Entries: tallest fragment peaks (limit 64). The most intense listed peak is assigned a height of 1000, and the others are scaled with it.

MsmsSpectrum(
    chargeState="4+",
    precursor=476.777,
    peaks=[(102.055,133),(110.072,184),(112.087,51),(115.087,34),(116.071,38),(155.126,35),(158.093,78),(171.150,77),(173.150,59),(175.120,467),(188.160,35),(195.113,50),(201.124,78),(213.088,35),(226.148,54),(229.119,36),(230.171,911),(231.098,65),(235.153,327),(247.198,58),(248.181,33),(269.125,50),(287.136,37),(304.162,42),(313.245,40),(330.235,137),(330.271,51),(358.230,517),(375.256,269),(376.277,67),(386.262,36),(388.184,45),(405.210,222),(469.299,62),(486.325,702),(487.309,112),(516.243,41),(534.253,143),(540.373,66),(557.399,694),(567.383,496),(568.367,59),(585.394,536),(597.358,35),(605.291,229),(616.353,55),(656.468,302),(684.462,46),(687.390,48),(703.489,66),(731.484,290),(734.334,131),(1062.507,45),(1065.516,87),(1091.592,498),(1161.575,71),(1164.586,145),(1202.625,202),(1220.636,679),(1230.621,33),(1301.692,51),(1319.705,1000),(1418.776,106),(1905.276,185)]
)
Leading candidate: QK[+229.1629]VVEK[+229.1629]EAETER 99%
Mods: a TMT 6/10/11-plex tag on K2 and a TMT 6/10/11-plex tag on K6 | Formula: C76[13C]8H144N20[15N]2O27 | Bond coverage: 10 of 11 | Residues whose order the peaks leave open: Q1-K2
Matched peaks: 102.055: E immonium, 112.087: R-NH3 immonium, 158.093: y1-NH3, 175.120: y1, 201.124: VE-CO internal, 213.088: ET-H2O internal, 229.119: VE internal, 230.171: whole tag, 231.098: ET internal, 235.153: b2-NH3++, 287.136: y2-NH3, 304.162: y2, 388.184: y3-NH3, 405.210: y3, 469.299: b2-NH3, 486.325: b2, 487.309: EK[+229.1629] internal, 516.243: y4-H2O, 534.253: y4, 557.399: a3, 567.383: b3-H2O, 568.367: b3-NH3, 585.394: b3, 605.291: y5, 616.353: EK[+229.1629]E internal, 656.468: a4, 684.462: b4, 687.390: EK[+229.1629]EA internal, 734.334: y6, 1091.592: y7, 1202.625: y8-H2O, 1220.636: y8, 1301.692: y9-H2O, 1319.705: y9, 1418.776: y10

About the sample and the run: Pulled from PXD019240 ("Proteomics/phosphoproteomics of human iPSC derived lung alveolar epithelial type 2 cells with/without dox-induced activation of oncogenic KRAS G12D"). Species of origin: Homo sapiens. Sample details: strain: iPSC line with NKX2-1 GFP and SFTPC tdTomato reporters; material: iPSC-derived alveolar epithelial type 2 cells; genotype: doxycycline-inducible KRAS G12D in AAVS1; extract: whole proteome; tmt mix: doxycycline vs vehicle. The peptides come from proteins digested with trypsin. The mass spectrometer was Q Exactive HF-X. Peaks come from MaxQuant's processed lists, in which most multiply charged fragments are given as 1+.